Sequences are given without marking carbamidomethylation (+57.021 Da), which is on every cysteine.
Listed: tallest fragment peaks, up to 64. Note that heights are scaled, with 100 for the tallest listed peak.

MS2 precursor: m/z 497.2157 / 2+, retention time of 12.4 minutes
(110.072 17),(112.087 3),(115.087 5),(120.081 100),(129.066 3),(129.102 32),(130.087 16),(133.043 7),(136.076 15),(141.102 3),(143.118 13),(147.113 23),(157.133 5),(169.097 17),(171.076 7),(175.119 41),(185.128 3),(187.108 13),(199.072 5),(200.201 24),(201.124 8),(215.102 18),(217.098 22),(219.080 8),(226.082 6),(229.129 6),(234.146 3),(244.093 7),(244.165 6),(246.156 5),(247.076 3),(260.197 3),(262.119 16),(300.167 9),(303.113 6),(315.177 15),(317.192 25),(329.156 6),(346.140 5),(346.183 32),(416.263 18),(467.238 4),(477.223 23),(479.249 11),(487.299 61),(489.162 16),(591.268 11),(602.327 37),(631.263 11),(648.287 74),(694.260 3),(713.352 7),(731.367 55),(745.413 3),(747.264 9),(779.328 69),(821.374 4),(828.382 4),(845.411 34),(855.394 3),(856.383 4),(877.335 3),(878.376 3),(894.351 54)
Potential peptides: {"VDMGNMGGGR": 0.99}
Modifications: none
Formula: C37H64N14O14S2
Monoisotopic mass: 992.4168 Da
Taxon: Apis mellifera
Precursor neutral mass: 992.417 Da
Order taken from the database: none
Peak identities:
imm. R-NH3 112.087
y1 175.119
a2 187.108
b2 215.102
int(MGN) 303.113
y4-NH3 329.156
b3 346.140
y4 346.183
y5 477.223
y6 591.268
y7-NH3 631.263
y7 648.287
y8 779.328
y9-NH3 877.335
y9 894.351

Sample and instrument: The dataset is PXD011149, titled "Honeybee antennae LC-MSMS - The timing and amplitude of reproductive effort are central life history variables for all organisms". The sample analysed here came from Apis mellifera. The digesting enzyme was trypsin. The peptides were measured on Q Exactive.